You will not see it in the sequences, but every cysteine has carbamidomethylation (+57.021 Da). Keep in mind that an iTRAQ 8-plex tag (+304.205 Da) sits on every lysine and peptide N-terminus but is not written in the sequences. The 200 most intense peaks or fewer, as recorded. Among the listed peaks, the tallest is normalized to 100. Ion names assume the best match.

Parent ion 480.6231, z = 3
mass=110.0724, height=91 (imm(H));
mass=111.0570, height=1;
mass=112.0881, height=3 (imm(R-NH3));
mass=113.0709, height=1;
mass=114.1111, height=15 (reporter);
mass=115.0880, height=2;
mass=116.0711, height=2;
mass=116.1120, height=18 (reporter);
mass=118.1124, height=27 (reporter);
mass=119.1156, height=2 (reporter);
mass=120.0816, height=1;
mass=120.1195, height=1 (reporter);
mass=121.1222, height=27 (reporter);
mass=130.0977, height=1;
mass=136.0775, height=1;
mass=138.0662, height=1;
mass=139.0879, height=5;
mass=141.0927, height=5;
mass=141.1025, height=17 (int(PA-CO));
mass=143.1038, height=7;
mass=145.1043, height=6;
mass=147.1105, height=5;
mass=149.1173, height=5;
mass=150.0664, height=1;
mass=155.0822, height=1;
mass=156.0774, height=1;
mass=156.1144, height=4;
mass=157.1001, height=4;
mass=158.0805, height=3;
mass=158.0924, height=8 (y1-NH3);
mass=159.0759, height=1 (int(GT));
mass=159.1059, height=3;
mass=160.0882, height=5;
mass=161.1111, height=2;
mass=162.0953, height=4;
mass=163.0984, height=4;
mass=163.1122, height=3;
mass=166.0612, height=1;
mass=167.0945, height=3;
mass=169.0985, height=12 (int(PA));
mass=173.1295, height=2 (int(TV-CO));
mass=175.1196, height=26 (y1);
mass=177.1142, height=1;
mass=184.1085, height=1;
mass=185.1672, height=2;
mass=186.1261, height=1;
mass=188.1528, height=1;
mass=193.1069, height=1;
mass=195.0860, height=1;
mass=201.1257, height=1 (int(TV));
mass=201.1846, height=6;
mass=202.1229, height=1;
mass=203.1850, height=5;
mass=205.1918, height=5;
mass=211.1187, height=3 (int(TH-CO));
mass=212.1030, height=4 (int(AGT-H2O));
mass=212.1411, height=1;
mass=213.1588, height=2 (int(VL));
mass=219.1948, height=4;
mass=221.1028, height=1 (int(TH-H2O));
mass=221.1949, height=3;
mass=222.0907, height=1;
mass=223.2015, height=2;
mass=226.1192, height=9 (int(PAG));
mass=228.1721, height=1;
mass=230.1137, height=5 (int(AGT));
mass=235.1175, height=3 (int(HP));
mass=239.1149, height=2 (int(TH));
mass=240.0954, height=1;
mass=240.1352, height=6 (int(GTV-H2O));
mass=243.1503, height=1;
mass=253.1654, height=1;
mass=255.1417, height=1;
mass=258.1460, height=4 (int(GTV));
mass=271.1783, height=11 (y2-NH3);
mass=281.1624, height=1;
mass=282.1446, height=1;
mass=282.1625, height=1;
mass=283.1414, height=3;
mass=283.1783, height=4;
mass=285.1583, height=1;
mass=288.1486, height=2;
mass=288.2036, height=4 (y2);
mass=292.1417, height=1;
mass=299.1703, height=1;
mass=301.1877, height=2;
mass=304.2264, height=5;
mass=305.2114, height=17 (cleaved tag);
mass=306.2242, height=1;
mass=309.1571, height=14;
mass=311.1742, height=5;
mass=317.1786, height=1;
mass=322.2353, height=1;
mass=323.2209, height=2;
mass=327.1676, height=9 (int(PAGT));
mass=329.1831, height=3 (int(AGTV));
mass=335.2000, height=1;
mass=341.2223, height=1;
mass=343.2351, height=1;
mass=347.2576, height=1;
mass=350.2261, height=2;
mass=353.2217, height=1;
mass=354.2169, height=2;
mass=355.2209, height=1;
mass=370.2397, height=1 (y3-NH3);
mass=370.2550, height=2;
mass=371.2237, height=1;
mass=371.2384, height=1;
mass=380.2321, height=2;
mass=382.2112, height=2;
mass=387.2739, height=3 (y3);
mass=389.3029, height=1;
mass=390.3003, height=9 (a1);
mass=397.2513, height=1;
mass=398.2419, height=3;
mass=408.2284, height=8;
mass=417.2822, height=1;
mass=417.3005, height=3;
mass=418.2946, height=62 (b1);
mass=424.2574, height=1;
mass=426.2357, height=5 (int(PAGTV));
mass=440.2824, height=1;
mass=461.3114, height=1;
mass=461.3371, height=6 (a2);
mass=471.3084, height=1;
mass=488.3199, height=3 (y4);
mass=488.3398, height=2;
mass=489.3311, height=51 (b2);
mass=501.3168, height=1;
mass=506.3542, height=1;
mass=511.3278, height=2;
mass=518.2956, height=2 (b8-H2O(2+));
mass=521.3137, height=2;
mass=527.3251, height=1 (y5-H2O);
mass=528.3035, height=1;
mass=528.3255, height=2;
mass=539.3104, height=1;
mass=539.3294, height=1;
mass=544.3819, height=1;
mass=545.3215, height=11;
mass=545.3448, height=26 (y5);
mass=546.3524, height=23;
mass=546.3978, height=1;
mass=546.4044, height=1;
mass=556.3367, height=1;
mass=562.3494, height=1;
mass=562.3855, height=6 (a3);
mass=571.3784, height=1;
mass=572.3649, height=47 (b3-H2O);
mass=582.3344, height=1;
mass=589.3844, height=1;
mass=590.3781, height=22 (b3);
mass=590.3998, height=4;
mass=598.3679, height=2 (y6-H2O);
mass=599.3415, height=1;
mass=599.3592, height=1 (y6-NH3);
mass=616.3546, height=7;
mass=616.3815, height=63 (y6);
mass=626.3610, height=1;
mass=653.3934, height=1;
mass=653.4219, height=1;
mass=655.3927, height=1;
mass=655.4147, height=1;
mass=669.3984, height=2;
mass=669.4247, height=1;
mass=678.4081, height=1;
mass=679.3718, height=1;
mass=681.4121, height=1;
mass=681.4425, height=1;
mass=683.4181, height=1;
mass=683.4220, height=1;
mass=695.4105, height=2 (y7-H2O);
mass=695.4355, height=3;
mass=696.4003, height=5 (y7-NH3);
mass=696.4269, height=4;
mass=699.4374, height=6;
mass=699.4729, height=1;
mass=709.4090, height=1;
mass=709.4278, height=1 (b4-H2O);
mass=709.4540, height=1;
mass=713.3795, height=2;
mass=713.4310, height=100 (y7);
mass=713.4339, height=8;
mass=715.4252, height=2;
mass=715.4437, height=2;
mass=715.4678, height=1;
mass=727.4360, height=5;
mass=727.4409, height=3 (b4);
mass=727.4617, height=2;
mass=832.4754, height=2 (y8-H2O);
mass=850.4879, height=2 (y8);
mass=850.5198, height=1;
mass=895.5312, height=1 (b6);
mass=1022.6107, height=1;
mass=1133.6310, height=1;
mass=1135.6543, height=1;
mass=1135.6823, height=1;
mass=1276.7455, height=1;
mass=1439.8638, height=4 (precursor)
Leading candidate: LATHPAGTVLR
Match confidence: near certain, 99%
Mods: only the fixed ones
Elemental formula: C57[13C]7H110N19[15N]O17
Explained intensity: 70%
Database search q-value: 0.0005
Protein's organism: Felis catus
Precursor neutral mass: 1438.847 Da
Order not fixed by the main ion series: none

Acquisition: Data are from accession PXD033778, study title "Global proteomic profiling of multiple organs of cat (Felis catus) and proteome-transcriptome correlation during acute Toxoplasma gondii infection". Sample organism: Felis catus. The sample: time: 7 days post-infection. Enzymatic digestion was performed using trypsin. Measurements were performed with TripleTOF 5600 as the instrument.